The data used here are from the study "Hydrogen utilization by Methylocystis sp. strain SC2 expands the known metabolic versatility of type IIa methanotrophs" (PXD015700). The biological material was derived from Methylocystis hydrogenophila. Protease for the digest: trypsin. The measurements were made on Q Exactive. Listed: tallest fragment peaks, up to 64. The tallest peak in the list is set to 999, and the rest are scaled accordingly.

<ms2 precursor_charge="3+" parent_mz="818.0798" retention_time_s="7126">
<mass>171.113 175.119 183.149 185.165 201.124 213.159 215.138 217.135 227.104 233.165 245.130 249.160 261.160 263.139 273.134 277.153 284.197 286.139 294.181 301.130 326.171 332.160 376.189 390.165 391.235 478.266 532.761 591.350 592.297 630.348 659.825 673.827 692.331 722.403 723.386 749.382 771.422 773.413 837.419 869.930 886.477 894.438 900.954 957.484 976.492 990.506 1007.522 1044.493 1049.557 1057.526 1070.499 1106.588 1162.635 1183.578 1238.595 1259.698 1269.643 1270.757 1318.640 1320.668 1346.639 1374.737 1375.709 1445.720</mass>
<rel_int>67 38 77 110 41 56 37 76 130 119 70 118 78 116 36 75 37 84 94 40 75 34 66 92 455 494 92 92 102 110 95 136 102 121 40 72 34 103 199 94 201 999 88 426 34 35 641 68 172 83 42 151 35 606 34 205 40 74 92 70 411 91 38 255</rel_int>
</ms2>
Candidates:
* LFM(ox)LLHDAPEYVIGDMISPFK (likely, 70%)
* LYMLLHDAPEYVIGDMISPFK (unlikely, 20%)
Measured neutral mass: 2451.218 Da
Identified fragments (first sequence): {"internal-IG": 171.113, "internal-VI-CO": 185.165, "internal-IS": 201.124, "internal-VI": 213.159, "internal-MI-CO": 217.135, "internal-PE": 227.104, "a2": 233.165, "internal-MI": 245.130, "b2": 261.160, "internal-YV": 263.139, "y2-NH3": 277.153, "internal-IGD": 286.139, "y2": 294.181, "internal-SPF": 332.160, "internal-PEY": 390.165, "y3": 391.235, "y4": 478.266, "y5": 591.350, "b10 2+": 592.297, "b11 2+": 673.827, "b6": 771.422, "y7": 837.419, "y8": 894.438, "b8": 957.484, "y9-NH3": 990.506, "y9": 1007.522, "y10": 1106.588, "b10": 1183.578, "y11": 1269.643, "b11": 1346.639, "b12": 1445.720}